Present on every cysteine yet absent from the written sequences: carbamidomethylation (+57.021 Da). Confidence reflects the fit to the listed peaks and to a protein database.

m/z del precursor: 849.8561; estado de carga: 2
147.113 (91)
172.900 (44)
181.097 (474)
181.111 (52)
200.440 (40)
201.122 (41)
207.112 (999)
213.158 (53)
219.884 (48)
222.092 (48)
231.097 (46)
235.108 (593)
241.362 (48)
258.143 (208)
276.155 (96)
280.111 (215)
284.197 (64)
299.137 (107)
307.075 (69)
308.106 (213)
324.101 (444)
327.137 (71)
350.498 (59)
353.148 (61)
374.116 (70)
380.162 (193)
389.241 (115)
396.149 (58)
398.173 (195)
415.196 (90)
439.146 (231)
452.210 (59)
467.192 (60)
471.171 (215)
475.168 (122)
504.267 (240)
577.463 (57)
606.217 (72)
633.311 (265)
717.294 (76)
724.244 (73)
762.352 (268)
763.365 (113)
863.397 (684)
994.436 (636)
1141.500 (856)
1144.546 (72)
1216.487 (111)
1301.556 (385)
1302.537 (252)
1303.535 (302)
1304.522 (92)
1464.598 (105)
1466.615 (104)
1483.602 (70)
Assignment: AYYCFMTEEDIEK - firm
Modified residues: only the fixed ones
Elemental formula: C75H107N15O26S2
Precursor error: +1.4 ppm
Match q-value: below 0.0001
Source protein: Glutamate--tRNA ligase (gltX, Q6MKR6)
Taxon: Bdellovibrio bacteriovorus
Stretches of unproven order: A1-Y2
Marked peaks:
147.113 (91) y(1)
172.900 (44) n/a
181.097 (474) n/a
181.111 (52) n/a
200.440 (40) n/a
201.122 (41) n/a
207.112 (999) a(2)
213.158 (53) n/a
219.884 (48) n/a
222.092 (48) n/a
231.097 (46) int. TE
235.108 (593) b(2)
241.362 (48) n/a
258.143 (208) y(2)-18
276.155 (96) y(2)
280.111 (215) int. CF-28
284.197 (64) n/a
299.137 (107) int. YY-28
307.075 (69) n/a
308.106 (213) int. CF
324.101 (444) int. YC
327.137 (71) int. YY
350.498 (59) n/a
353.148 (61) n/a
374.116 (70) n/a
380.162 (193) b(3)-18
389.241 (115) y(3)
396.149 (58) n/a
398.173 (195) b(3)
415.196 (90) n/a
439.146 (231) int. CFM
452.210 (59) n/a
467.192 (60) n/a
471.171 (215) int. YCF
475.168 (122) int. TEED
504.267 (240) y(4)
577.463 (57) n/a
606.217 (72) n/a
633.311 (265) y(5)
717.294 (76) n/a
724.244 (73) n/a
762.352 (268) y(6)
763.365 (113) n/a
863.397 (684) y(7)
994.436 (636) y(8)
1141.500 (856) y(9)
1144.546 (72) n/a
1216.487 (111) n/a
1301.556 (385) y(10)
1302.537 (252) n/a
1303.535 (302) n/a
1304.522 (92) n/a
1464.598 (105) y(11)
1466.615 (104) n/a
1483.602 (70) n/a

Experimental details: Experimental condition: organism: Bdellovibrio bacteriovorus; material: cells; extract: whole cell extract; method: Q Exactive, HCD, 120 min gradient. The digest was prepared with trypsin. Fragmentation | HCD.